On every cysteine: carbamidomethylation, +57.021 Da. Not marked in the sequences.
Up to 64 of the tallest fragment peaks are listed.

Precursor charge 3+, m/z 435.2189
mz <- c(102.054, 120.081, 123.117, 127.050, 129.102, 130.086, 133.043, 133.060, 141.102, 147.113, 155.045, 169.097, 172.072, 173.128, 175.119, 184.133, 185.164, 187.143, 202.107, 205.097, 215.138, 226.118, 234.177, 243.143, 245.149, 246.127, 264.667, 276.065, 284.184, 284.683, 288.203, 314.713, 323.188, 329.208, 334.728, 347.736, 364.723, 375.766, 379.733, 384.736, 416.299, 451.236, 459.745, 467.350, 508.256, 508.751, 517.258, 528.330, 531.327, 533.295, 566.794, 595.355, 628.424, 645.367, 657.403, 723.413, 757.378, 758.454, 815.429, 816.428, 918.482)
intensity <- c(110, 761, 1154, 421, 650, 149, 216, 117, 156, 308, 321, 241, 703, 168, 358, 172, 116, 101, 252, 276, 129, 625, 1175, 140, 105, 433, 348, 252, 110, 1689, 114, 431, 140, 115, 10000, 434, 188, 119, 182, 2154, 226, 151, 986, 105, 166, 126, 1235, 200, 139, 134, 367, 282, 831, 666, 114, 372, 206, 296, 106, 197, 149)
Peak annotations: 175.12 y1 | 288.20 y2 | 416.30 y3 | 531.33 y4 | 645.37 y5 | 323.19 y5²⁺ | 758.45 y6 | 379.73 y6²⁺ | 918.48 y7 | 459.75 y7²⁺ | 517.26 y8²⁺ | 566.79 y9²⁺ | 172.07 b2 | 451.24 y7-NH3²⁺ | 508.26 y8-H2O²⁺ | 508.75 y8-NH3²⁺ | 155.05 b2-NH3 | 243.14 a3 | 133.04 immonium C(cam)
Suggested sequence: GNVDCINDKLR
ID confidence: high, 99%
Mods: only the fixed ones | Chemical formula: C52H90N18O19S | Monoisotopic mass: 1302.6350 Da | Error: -0.1 ppm

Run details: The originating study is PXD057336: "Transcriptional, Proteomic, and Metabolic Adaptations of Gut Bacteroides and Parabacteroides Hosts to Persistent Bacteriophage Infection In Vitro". The proteins underwent trypsin digestion. Precursors were fragmented using HCD; instrument: Orbitrap Exploris 480.